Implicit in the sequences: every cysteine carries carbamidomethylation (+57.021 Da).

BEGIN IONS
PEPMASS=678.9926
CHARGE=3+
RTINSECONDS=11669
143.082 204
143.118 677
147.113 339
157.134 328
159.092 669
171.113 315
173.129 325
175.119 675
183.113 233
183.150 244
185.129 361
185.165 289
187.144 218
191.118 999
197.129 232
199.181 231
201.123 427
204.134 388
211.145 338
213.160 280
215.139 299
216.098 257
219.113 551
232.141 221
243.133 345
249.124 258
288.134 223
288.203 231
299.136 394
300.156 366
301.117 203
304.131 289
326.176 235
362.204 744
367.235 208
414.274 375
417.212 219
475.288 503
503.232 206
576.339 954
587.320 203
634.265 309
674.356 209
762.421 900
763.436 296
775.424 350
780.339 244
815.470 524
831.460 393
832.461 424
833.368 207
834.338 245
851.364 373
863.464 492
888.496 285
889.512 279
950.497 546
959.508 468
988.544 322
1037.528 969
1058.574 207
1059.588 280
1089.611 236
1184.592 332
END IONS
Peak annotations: y1 = 147.113; y2 = 204.134; y4 = 362.204; y5 = 475.288; y6 = 576.339; y7 = 762.421; y8 = 863.464; y9 = 950.497; y10 = 1037.528; y11 = 1184.592; b2 = 219.113; b7 = 780.339; b6-H2O = 634.265; b8-H2O = 833.368; a2 = 191.118; int(LG-CO) = 143.118; int(LG) = 171.113; int(TL-CO) = 187.144; int(TL-H2O) = 197.129; int(TL) = 215.139; int(TN) = 216.098; int(FT) = 249.124; int(TW) = 288.134; imm(W) = 159.092
Putative peptide: AFTNSMQAFSSTWTLGTGK [99%]
Formula: C90H135N23O29S | Calculated mass: 2033.9517 Da | Share of listed intensity explained: 49% | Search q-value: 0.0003 | Measured neutral mass: 2033.956 Da | Residues the ladder does not order: A1-F2, T3-Q7, G16-T17

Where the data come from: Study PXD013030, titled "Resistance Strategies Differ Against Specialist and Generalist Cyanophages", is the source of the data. Recorded for this sample: organism: Synechococcus; treatment: cyanophage infection. The proteins had been digested by trypsin. Which instrument and fragmentation? Q Exactive and HCD.